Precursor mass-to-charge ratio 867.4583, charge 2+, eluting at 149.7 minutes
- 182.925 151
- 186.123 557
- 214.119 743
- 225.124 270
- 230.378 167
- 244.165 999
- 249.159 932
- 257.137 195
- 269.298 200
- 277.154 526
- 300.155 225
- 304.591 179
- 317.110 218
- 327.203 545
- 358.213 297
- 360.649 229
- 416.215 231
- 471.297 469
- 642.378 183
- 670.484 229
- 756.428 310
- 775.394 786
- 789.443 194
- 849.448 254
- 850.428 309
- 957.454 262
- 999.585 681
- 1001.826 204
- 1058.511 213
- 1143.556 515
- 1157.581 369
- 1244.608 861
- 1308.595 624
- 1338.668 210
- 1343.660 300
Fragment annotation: y2 at 244.17 | y4 at 416.22 | y6 at 642.38 | y7 at 789.44 | y9 at 999.59 | b2 at 277.15 | a2 at 249.16 | int. NSD at 317.11 | int. PLF at 358.21 | int. PLFL at 471.30
Proposed peptide: IYANSDAPLFLIGDPK (confidence 0.90)
Modifications: none | Chemical formula: C81H124N18O24 | Monoisotopic mass: 1732.9036 Da | Precursor mass error: -0.9 ppm | Bond coverage: 6 of 15 | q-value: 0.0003 | Species: Chlorobaculum tepidum | Measured neutral mass: 1732.902 Da | Order not fixed by the main ion series: I1-Y2, A3-A7, P8-L9, G13-D14, P15-K16

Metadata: Sample from Chlorobaculum tepidum TLS. Experimental condition: material: whole cell lysate; time: 40 hours post incubation. Enzyme: trypsin. Fragmented using HCD.